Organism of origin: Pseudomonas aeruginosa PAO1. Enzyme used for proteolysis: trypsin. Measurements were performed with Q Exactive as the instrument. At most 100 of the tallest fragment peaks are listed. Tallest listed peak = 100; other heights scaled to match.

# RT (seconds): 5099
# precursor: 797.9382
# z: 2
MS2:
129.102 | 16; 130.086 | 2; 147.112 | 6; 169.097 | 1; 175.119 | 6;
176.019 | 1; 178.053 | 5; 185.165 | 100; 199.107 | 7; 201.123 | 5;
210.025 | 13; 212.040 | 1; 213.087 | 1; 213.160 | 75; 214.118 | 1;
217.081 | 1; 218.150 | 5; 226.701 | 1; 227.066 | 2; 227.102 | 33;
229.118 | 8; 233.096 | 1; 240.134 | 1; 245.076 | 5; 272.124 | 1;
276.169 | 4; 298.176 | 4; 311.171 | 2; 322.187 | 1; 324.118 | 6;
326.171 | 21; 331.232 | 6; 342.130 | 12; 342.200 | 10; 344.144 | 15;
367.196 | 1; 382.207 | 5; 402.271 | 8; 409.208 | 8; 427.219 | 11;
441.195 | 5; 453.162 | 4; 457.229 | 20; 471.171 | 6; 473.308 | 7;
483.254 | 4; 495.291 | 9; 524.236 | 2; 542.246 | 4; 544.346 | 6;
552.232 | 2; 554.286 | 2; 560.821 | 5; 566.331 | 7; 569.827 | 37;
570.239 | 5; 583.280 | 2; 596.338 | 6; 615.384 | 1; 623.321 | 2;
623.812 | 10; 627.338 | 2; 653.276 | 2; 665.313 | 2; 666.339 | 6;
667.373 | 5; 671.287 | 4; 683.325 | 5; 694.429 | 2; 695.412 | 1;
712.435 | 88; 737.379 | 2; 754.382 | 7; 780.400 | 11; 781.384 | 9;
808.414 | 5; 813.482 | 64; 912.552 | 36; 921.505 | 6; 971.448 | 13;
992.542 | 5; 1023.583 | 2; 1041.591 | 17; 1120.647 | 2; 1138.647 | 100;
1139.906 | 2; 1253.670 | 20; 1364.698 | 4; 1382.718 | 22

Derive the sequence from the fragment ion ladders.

With a charge of 2+, the precursor at m/z 797.9382 amounts to 1593.862 Da as a neutral molecule.

y series, reading in from the C-terminus, initial value water plus a proton (19.018):
y1 147.112: +128.094 = K
y2 218.150: +71.038 = A
y3 331.232: +113.082 = L/I
y4 402.271: +71.039 = A
y5 473.308: +71.037 = A
y6 544.346: +71.038 = A
y7 615.384: +71.038 = A
y8 712.435: +97.051 = P
y9 813.482: +101.047 = T
y10 912.552: +99.070 = V
y11 1041.591: +129.039 = E
y12 1138.647: +97.056 = P
y13 1253.670: +115.023 = D
y14 1382.718: +129.048 = E
MH+ minus the last y ion: 212.15 = maybe L/I + V; order not shown

b ladder from the N-terminus, baseline proton = 1.007:
b2 213.160: +212.153 = maybe L/I + V; order not shown
b3 342.200: +129.040 = E
b4 457.229: +115.029 = D
b5 554.286: +97.057 = P
b6 683.325: +129.039 = E

Result: {212.153}EDPEVTPAAAALAK, incomplete where a mass is shown. Leu and Ile weigh the same, so both are written L.

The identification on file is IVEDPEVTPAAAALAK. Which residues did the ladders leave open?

IV weighs 212.152, for the gap of 212.153.
Whole peptide: calculated 1593.861 Da, measured 1593.862.

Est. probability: 0.99
Labelled peaks:
- 129.10: y1-H2O
- 130.09: y1-NH3
- 147.11: y1
- 169.10: PA internal
- 185.17: a2
- 199.11: TP internal
- 201.12: y2-NH3
- 213.09: DP internal
- 213.16: b2
- 214.12: AAA internal
- 217.08: ED-CO internal
- 218.15: y2
- 227.07: ED-H2O internal
- 227.10: PE internal
- 229.12: VE internal
- 240.13: PAA internal
- 245.08: ED internal
- 298.18: VTP internal
- 311.17: PAAA internal
- 324.12: EDP-H2O internal
- 326.17: PEV internal
- 331.23: y3
- 342.13: EDP internal
- 342.20: b3
- 344.14: VED internal
- 382.21: PAAAA internal
- 402.27: y4
- 427.22: PEVT internal
- 441.20: VEDP internal
- 457.23: b4
- 471.17: EDPE internal
- 473.31: y5
- 495.29: PAAAAL internal
- 544.35: y6
- 554.29: b5
- 560.82: y12-H2O++
- 569.83: y12++
- 615.38: y7
- 627.34: y13++
- 665.31: b6-H2O
- 683.33: b6
- 695.41: y8-NH3
- 712.44: y8
- 813.48: y9
- 912.55: y10
- 1023.58: y11-H2O
- 1041.59: y11
- 1138.65: y12
- 1253.67: y13
- 1364.70: y14-H2O
- 1382.72: y14